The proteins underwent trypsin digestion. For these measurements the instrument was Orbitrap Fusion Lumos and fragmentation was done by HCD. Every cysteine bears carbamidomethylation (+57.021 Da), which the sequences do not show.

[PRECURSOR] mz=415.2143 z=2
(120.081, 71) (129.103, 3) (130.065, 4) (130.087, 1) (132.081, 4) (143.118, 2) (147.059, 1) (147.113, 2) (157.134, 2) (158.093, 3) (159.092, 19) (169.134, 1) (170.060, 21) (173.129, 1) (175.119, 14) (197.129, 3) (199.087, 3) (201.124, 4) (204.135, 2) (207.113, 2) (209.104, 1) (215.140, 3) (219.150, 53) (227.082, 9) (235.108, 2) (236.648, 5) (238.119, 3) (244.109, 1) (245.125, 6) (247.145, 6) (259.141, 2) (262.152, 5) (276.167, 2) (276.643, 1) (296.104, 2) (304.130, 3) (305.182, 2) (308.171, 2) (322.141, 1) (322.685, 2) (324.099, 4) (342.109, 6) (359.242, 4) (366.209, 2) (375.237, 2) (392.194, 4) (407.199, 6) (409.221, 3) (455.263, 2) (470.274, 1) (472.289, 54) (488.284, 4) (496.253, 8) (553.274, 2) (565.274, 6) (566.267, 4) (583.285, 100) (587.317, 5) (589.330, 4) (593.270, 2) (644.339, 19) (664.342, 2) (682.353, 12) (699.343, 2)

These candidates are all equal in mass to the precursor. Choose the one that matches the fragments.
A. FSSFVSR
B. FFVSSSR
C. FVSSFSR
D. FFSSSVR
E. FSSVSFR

Option C. A count of matched b and y ions gives 5 for A, 3 for B, 7 for C, 2 for D and 5 for E.

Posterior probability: 0.99
Identified fragments:
120.081,immonium F
158.093,y1-NH3
175.119,y1
207.113,int SF-CO
219.150,a2
235.108,int SF
245.125,y2-NH3
247.145,b2
262.152,y2
304.130,int SSF-H2O
322.141,int SSF
392.194,y3-NH3
409.221,y3
496.253,y4
565.274,y5-H2O
583.285,y5
664.342,y6-H2O
682.353,y6